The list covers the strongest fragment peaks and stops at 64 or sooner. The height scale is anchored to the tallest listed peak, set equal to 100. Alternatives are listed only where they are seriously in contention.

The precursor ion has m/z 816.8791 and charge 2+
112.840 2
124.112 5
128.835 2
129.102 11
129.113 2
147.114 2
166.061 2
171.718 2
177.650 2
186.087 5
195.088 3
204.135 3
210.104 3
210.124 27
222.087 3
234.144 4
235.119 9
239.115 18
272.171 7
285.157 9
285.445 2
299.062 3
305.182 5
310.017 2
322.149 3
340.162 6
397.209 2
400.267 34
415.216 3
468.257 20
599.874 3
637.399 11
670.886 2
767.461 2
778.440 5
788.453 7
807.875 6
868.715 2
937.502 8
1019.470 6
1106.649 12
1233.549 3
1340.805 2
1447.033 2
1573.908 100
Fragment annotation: y1 147.114, y2 204.135, y3 305.182, b2 239.115, b3 340.162, y1-H2O 129.102, y8-NH3 2+ 415.216, b3-H2O 322.149, parent-H2O 2+ 807.875
Peptide matches:
- THTM[Oxidation]ENGGIELETGK, probability 90%
PTMs: oxidation on M4
Formula: C66H109N19O27S
Calculated monoisotopic mass: 1631.7461 Da
Mass error: -1.5 ppm
Backbone bonds with an ion: 5 of 14
Protein: Pyruvate kinase (pyk, P80885)
Residues: 74-88
Observed mass: 1631.744 Da

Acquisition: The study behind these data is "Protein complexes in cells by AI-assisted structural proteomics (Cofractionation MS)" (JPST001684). The sample was taken from Bacillus subtilis subsp. subtilis str. 168. Experimental condition: strain: 168. Digestion of the proteins employed trypsin. Recorded on Q Exactive.